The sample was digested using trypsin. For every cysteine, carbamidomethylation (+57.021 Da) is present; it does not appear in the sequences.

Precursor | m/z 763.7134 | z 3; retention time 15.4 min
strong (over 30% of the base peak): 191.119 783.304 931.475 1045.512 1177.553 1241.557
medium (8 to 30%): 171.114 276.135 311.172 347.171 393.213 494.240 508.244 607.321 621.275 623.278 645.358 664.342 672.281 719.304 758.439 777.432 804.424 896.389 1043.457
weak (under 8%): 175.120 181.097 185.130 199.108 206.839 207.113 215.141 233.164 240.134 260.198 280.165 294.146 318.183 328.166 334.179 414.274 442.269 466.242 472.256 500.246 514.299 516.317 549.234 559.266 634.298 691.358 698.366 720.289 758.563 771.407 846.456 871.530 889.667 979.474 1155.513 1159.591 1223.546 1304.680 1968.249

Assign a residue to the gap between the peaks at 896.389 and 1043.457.
gap=147.068; residue=phenylalanine (F); residue mass=147.068

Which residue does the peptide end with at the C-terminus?
Lysine, i.e. K.

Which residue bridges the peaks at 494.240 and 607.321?
Measured gap 113.081 versus residue mass 113.084: a match to leucine or isoleucine (L/I).

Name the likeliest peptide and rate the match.
AFQFLGLSALPTFICN[+0.9840]DVM[+15.9949]K
Estimated probability: 99%

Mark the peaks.
int. LG	171.114
int. PT-H2O	181.097
int. AL	185.130
a2	191.119
int. PT	199.108
int. FQ	276.135
y2	294.146
int. FLG	318.183
b3	347.171
y3	393.213
a4	466.242
b4	494.240
y4	508.244
b5	607.321
y10++	621.275
y5	623.278
b6	664.342
y6-CH4SO	719.304
b7	777.432
y6	783.304
b8-H2O	846.456
y7	896.389
y8	1043.457
y10-CH4SO	1177.553
y10-H2O	1223.546
y10	1241.557

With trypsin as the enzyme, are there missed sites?
No site was missed.

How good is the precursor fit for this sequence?
The m/z should be 763.7146 in theory, so the error is -1.6 ppm.

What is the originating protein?
NADPH quinone reductase MdaB (AA973_03455, A0A1A9H8E0, Helicobacter pylori), residues 154 to 173 (other genes whose proteins hold it: 11).

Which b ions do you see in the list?
b3, b4, b5, b6 and b7.